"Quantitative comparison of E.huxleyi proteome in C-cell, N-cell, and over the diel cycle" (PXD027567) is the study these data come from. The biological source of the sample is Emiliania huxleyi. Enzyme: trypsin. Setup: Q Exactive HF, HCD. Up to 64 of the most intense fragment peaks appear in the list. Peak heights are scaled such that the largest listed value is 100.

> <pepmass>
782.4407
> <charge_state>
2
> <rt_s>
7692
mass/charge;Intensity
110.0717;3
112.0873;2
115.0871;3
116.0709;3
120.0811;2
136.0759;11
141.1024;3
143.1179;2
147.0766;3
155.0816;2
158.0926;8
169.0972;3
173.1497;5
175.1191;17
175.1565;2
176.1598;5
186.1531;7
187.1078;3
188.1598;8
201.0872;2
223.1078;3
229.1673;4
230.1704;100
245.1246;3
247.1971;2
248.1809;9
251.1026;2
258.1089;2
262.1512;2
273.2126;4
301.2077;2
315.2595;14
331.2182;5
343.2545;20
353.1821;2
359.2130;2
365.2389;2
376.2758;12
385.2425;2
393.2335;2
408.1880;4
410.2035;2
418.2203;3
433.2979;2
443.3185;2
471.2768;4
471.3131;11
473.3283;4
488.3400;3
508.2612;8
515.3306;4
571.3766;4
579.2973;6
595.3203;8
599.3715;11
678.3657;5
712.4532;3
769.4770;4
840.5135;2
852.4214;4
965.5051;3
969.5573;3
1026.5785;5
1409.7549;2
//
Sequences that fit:
1. (tmt)-LQQLGAEGIYSR 99%
Modified residues: a TMT 6/10/11-plex tag on the N-terminus
Elemental formula: C66[13C]4H115N18[15N]O21
Monoisotopic mass: 1562.8619 Da
Precursor error: +3.1 ppm
Fragment annotation:
immonium R-NH3: 112.0873
immonium Y: 136.0759
y1-NH3: 158.0926
y1: 175.1191
whole tag: 230.1704
y2-NH3: 245.1246
internal GAE: 258.1089
y2: 262.1512
a1: 315.2595
b1: 343.2545
y3-NH3: 408.1880
a2: 443.3185
b2: 471.3131
a3: 571.3766
y5: 595.3203
b3: 599.3715
b4: 712.4532
b5: 769.4770
b6: 840.5135
y8: 852.4214
y9: 965.5051
b7: 969.5573
b8: 1026.5785